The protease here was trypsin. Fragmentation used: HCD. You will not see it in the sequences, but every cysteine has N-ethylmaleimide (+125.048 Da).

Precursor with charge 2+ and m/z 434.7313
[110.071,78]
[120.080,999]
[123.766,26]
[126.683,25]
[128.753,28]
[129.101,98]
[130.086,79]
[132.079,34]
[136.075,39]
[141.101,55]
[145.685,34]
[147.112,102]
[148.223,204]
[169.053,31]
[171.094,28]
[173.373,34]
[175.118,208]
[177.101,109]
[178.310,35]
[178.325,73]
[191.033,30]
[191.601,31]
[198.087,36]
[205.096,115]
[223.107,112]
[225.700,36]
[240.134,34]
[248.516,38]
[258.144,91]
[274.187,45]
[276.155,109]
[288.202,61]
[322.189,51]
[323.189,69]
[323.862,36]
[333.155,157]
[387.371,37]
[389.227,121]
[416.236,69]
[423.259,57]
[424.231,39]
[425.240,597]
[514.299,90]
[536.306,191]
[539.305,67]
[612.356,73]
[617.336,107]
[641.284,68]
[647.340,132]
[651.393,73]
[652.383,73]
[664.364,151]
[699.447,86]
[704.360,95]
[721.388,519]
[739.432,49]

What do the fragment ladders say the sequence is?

At charge 2+, a precursor m/z of 434.7313 gives a neutral mass of 867.448 Da.

y series, C-terminal residue first, counted from water plus a proton (19.018):
y1 147.112: +128.094 = K
y2 276.155: +129.043 = E
y4 536.306: +260.151 = perhaps F + L/I (order unknown)
y5 664.364: +128.058 = Q
y6 721.388: +57.024 = G
MH+ minus the last y ion: 147.07 = F

b series, N-terminal residue first, counted from a proton (1.007):
b2 205.096: +204.089 = perhaps F + G (order unknown)
b3 333.155: +128.059 = Q

The steps fix FGQ<gap 260.151>EK, where a mass stands for residues that they leave open.

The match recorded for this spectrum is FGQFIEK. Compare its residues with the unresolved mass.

260.151 Da is FI, whose residues add up to 260.152.
The peptide's calculated mass is 867.449 Da.

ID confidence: 95%
What each peak is:
- 120.08: imm(F)
- 129.10: y(1)-H2O
- 130.09: y(1)-NH3
- 147.11: y(1)
- 177.10: a(2)
- 205.10: b(2)
- 258.14: y(2)-H2O
- 276.16: y(2)
- 333.16: b(3)
- 536.31: y(4)
- 647.34: y(5)-NH3
- 664.36: y(5)
- 704.36: y(6)-NH3
- 721.39: y(6)